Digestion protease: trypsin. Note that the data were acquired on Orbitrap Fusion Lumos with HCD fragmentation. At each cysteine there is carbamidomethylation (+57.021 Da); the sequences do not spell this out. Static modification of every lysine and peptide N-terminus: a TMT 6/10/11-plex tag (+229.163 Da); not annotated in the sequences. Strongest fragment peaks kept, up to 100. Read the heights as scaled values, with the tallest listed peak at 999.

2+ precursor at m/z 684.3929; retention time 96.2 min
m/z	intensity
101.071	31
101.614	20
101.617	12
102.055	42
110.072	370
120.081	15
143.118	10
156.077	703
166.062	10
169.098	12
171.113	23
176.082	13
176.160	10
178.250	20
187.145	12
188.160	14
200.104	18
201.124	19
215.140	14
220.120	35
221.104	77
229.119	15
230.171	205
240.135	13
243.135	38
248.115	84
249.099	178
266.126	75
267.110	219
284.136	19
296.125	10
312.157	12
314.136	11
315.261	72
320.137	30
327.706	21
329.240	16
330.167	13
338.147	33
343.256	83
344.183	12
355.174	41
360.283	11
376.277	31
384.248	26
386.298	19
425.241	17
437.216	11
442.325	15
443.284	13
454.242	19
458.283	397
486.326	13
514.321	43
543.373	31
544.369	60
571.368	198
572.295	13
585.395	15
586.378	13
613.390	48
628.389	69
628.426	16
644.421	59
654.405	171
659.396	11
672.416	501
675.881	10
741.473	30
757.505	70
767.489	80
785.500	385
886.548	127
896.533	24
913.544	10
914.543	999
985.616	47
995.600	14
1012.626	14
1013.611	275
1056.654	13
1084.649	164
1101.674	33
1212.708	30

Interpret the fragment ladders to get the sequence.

Precursor record: m/z 684.3929 | charge 2+ | neutral mass 1366.771 Da.

With water plus a proton (19.018) as the starting point, the y ladder from the C-terminus reads:
y1 156.077: +137.059 = H
y2 284.136: +128.059 = Q
y3 355.174: +71.038 = A
y4 454.242: +99.068 = V
Remaining mass between the last y ion and MH+: 913.54 = a stretch that the mass alone does not identify

Take a proton (1.007) as the start and read the b series from the N-terminus:
b1 343.256: +342.249 = L/I with the terminal +229.16
b2 458.283: +115.027 = D
b3 571.368: +113.085 = L/I
b4 672.416: +101.048 = T
b5 785.500: +113.084 = L/I
b6 914.543: +129.043 = E
b7 1013.611: +99.068 = V
b8 1084.649: +71.038 = A
b9 1212.708: +128.059 = Q
How far from the last b ion to MH+ minus water? 137.06 = H

The matching peptide is IDLTLEVAQH; 1366.766 Da is its calculated mass. Telling L from I takes more than these masses.

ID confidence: firm, 99%
Ion assignments: 101.071 imm(Q), 102.055 imm(E), 110.072 imm(H), 143.118 internal-VA-CO, 156.077 y1+, 171.113 internal-VA, 187.145 internal-LT-CO, 200.104 internal-AQ, 201.124 internal-DL-CO, 215.140 internal-LT, 229.119 internal-DL, 230.171 intact tag, 243.135 internal-LE, 266.126 y2-H2O+, 267.110 y2-NH3+, 284.136 y2+, 312.157 internal-DLT-H2O, 315.261 a1+, 330.167 internal-DLT, 338.147 y3-NH3+, 343.256 b1+, 344.183 internal-TLE, 355.174 y3+, 437.216 y4-NH3+, 454.242 y4+, 458.283 b2+, 543.373 a3+, 571.368 b3+, 644.421 a4+, 654.405 b4-H2O+, 672.416 b4+, 675.881 precursor-NH3++, 757.505 a5+, 767.489 b5-H2O+, 785.500 b5+, 886.548 a6+, 896.533 b6-H2O+, 914.543 b6+, 985.616 a7+, 995.600 b7-H2O+, 1013.611 b7+, 1056.654 a8+, 1084.649 b8+, 1212.708 b9+